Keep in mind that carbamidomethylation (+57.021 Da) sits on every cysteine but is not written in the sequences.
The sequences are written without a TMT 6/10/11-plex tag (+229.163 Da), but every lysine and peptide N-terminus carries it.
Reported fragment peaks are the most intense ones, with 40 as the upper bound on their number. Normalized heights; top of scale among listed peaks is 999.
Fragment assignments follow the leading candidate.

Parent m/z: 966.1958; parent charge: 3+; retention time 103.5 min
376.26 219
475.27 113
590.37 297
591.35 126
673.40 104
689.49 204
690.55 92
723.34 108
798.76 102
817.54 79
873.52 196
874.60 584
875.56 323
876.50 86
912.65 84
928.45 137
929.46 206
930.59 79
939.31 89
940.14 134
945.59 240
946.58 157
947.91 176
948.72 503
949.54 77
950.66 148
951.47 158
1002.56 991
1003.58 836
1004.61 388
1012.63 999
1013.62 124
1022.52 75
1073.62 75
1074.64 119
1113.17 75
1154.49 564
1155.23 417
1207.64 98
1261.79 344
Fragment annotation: 376.26 = y1 | 475.27 = y2 | 590.37 = y3 | 689.49 = y4 | 817.54 = y5 | 874.60 = y6 | 945.59 = y7 | 1073.62 = y8 | 947.91 = y16^2 | 1012.63 = y17^2 | 673.40 = b4 | 873.52 = b6 | 1002.56 = b7 | 912.65 = b15^2 | 1154.49 = b20^2 | 798.76 = b13^2 or y13-H2O^2 | 591.35 = y3 M+1 | 690.55 = y4 M+1 | 875.56 = y6 M+1 | 946.58 = y7 M+1
Best candidate: NTDISIEPPSAQLEVQAGQVDVK (firm)
Mods: only the fixed ones
Molecular formula: C120[13C]8H212N30[15N]2O43
Calculated mass: 2895.5595 Da
Intensity explained: 58%
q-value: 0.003
Species: Homo sapiens
Order not fixed by the main ion series: N1-I4, S5-I6, P8-V15

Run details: Organism: Homo sapiens. Recorded for this sample: fraction: 17. Digestion enzyme: trypsin. Acquisition: CID on Orbitrap Fusion Lumos. Fragments were measured at unit resolution, so match them within 0.5 m/z.